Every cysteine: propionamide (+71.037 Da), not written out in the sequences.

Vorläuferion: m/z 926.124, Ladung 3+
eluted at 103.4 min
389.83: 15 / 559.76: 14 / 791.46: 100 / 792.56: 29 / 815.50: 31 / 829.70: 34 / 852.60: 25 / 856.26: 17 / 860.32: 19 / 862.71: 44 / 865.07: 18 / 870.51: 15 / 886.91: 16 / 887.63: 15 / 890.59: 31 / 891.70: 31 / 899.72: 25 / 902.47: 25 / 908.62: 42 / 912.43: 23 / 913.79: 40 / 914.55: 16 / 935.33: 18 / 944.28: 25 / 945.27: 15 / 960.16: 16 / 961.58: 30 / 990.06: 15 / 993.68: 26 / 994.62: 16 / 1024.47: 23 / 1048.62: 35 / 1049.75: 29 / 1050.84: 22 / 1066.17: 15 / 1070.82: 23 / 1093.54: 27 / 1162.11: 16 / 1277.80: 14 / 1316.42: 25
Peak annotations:
m/z 791.46: y_7
m/z 890.59: y_8
m/z 961.58: y_9
m/z 1048.62: y_10
m/z 1024.47: b_9
m/z 815.50: b_14++
m/z 865.07: b_15++
m/z 908.62: b_16++
m/z 944.28: b_17++
m/z 993.68: b_18++
m/z 899.72: b_16-H2O++
m/z 792.56: y_7 isotope
m/z 1049.75: y_10 isotope
Assignment: VDIDDHTDLAIEYEVSAVPTVLAM[+31.9898]K
Confidence: 0.35
Measured neutral mass: 2775.350 Da

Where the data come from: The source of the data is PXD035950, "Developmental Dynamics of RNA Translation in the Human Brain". The specimen is from Homo sapiens. Experimental condition: material: neurons. The protease here was trypsin. MS2 spectra: CID, acquired on LTQ Orbitrap Velos. Fragment m/z values are accurate only to about 0.5.